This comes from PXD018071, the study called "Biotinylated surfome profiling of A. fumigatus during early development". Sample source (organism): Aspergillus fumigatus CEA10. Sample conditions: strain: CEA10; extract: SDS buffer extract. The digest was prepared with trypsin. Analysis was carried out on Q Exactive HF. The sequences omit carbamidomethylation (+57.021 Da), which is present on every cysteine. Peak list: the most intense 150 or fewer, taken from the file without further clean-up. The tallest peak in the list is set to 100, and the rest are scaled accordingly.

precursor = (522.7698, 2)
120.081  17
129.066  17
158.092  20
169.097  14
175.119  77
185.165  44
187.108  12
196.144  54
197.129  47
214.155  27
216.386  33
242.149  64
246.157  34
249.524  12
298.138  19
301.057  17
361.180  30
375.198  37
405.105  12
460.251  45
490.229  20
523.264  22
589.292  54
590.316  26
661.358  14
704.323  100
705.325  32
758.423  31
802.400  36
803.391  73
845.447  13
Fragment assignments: 175.119 y1 +R, 246.157 y2 +A, 375.198 y3 +E, 490.229 y4 +D, 589.292 y5 +V, 704.323 y6 +D, 803.391 y7 +V, 129.066 b2 +GA, 242.149 b3 +L, 158.092 y1-NH3, 214.155 a3, 705.325 y6 iso1
Interpretation: GALVDVDEAR (prob. 99%)
Chemical formula: C43H73N13O17
Monoisotopic mass: 1043.5247 Da
Error: +0.3 ppm
Bonds covered: 8 of 9
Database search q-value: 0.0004
Taxon: Aspergillus fumigatus
Stretches of unproven order: G1-A2